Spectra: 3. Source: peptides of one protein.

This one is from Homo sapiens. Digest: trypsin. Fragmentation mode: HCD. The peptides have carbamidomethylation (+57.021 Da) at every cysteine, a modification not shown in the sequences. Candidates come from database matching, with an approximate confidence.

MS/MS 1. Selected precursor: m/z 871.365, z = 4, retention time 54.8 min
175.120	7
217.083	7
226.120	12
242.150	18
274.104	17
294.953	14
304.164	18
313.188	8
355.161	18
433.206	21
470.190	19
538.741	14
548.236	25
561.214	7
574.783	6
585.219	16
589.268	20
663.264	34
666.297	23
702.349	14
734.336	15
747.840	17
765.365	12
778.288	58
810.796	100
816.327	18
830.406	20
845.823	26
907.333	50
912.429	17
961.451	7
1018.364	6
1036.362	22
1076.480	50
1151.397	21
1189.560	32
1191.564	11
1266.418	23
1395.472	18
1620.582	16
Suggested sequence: LQAEM[+15.9949]LQMDLIDATGDTPGAEDDEEDDDEER [0.99]
Marked peaks: 175.12 y1 | 304.16 y2 | 433.21 y3 | 548.24 y4 | 663.26 y5 | 778.29 y6 | 907.33 y7 | 1036.36 y8 | 1151.40 y9 | 1266.42 y10 | 1395.47 y11 | 1620.58 y14 | 810.80 y14^2 | 242.15 b2 | 313.19 b3 | 589.27 b5 | 702.35 b6 | 830.41 b7 | 961.45 b8 | 1076.48 b9 | 1189.56 b10 | 1018.36 y8-H2O | 217.08 int(DT) | 226.12 int(PGA) | 274.10 int(TGD) | 355.16 int(PGAE) | 470.19 int(PGAED) | 585.22 int(PGAEDD)

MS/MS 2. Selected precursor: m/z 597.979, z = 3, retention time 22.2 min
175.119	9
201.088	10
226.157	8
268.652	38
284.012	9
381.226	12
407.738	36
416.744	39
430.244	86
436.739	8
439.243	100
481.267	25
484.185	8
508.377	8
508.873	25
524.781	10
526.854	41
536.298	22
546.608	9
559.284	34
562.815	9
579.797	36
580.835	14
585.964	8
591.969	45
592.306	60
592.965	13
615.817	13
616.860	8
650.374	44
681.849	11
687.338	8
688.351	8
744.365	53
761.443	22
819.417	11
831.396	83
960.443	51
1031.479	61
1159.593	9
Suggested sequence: RPGAGPPKAESGQEPASR [0.99]
Marked peaks: 175.12 y1 | 430.24 y4 | 559.28 y5 | 687.34 y6 | 744.37 y7 | 831.40 y8 | 960.44 y9 | 1031.48 y10 | 439.24 b5 | 536.30 b6 | 268.65 b6^2 | 761.44 b8 | 381.23 b8^2 | 416.74 b9^2 | 481.27 b10^2 | 524.78 b11^2 | 681.85 b14^2 | 407.74 b9-H2O^2 | 591.97 precursor-H2O^3 | 592.31 precursor-NH3^3 | 201.09 int(AE) | 226.16 int(PK)

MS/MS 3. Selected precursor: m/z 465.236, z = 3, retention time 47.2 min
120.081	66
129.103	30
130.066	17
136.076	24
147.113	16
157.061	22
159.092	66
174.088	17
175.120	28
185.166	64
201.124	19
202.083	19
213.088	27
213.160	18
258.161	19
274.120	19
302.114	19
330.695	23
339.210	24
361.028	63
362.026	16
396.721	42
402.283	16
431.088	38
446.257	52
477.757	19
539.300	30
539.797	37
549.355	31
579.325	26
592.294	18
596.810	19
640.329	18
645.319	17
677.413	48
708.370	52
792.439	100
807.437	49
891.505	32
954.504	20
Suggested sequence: NSDWVDQFRVK [0.99]
Marked peaks: 147.11 y1 | 402.28 y3 | 549.36 y4 | 677.41 y5 | 339.21 y5^2 | 792.44 y6 | 396.72 y6^2 | 891.51 y7 | 446.26 y7^2 | 539.30 y8^2 | 596.81 y9^2 | 640.33 y10^2 | 202.08 b2 | 129.10 y1-H2O | 330.70 y5-NH3^2 | 174.09 a2 | 274.12 int(DW-CO) | 302.11 int(DW) | 120.08 immonium F | 159.09 immonium W | 539.80 y8^2 iso1

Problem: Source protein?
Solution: C-Jun-amino-terminal kinase-interacting protein 1 (MAPK8IP1, Q9UQF2).

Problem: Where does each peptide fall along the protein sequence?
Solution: LQAEMLQMDLIDATGDTPGAEDDEEDDDEER (87-117), RPGAGPPKAESGQEPASR (121-138), NSDWVDQFRVK (560-570).

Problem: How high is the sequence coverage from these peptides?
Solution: 60 of its 711 residues (8%).